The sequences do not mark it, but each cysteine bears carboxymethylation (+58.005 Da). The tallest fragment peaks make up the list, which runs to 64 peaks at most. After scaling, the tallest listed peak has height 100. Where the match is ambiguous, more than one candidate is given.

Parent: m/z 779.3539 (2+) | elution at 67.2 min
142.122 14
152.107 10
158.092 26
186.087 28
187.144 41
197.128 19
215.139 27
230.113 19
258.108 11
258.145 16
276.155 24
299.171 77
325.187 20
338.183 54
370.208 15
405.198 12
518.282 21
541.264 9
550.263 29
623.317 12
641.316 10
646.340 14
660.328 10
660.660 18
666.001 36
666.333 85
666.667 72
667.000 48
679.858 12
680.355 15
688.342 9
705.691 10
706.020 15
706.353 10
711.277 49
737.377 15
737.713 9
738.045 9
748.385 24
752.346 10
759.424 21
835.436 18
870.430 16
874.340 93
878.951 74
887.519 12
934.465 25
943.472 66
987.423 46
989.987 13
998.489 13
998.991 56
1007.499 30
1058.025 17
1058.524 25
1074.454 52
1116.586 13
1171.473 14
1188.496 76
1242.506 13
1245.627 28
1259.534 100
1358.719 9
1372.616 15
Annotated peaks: {"a2+": 158.092, "b2+": 186.087, "b3+": 299.171, "y2+": 338.183, "b4+": 370.208, "y4+": 550.263, "y5+": 711.277, "y6+": 874.340, "y7+": 987.423, "y8+": 1074.454, "y9-NH3+": 1171.473, "y9+": 1188.496, "y10-NH3+": 1242.506, "y10+": 1259.534, "y11+": 1372.616}
Sequences that fit:
1) NALANSLYCPDYR [99%]
Modifications: only the fixed ones
Chemical formula: C67H100N18O23S
Mass error: +0.2 ppm
Explained intensity: 38%
Measured neutral mass: 1556.693 Da
Residues whose order the peaks leave open: N1-A2, P10-D11, Y12-R13

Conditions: The sample under study is from Sus scrofa. Conditions of this sample: material: vocal fold; treatment: native (not decellularized). Proteins were cut into peptides with trypsin. Run on Orbitrap Fusion.